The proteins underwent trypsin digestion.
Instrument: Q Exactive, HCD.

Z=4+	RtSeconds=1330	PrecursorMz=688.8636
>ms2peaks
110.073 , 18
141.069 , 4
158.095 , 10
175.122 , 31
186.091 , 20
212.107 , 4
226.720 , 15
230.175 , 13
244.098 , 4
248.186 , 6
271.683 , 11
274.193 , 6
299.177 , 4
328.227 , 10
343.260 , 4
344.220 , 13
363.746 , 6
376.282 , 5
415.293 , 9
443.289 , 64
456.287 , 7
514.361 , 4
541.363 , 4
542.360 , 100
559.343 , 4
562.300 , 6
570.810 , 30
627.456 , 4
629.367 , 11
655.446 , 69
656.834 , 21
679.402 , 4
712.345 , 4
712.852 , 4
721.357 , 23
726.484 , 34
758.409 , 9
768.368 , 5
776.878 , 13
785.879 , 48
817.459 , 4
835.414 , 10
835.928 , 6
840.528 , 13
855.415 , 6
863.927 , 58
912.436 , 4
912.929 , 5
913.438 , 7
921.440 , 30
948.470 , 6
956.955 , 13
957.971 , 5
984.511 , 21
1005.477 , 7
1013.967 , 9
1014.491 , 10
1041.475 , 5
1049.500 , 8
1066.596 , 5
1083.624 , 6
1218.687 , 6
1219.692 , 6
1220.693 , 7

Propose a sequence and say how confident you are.
(tmt)-NVVIANADGVEEGDRPEEGFHIR (confidence 99%)

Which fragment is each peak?
b3 at 542.360, b4 at 655.446, b2 at 443.289, y15^2+ at 863.927, y13^2+ at 785.879, b5 at 726.484, y1 at 175.122, y16^2+ at 921.440, y9^2+ at 570.810, y12^2+ at 721.357, y11^2+ at 656.834, y8 at 984.511, int AN at 186.091, imm(H) at 110.073, b1 at 344.220, whole tag at 230.175, b6 at 840.528, y13-H2O^2+ at 776.878, y17^2+ at 956.955, y5 at 629.367, y1-NH3 at 158.095, y14^2+ at 835.414, y6 at 758.409, a2 at 415.293, y19^2+ at 1049.500, y18-NH3^2+ at 1005.477, y16-NH3^2+ isotope at 913.438, y15-NH3^2+ at 855.415, y9-NH3^2+ at 562.300, y14^2+ isotope at 835.928, b9 at 1083.624, y16-NH3^2+ at 912.929, b9-NH3 at 1066.596, y12-H2O^2+ isotope at 712.852, a3 at 514.361, int ADG at 244.098, y12-H2O^2+ at 712.345, int IAN at 299.177, y16-H2O^2+ at 912.436, a4 at 627.456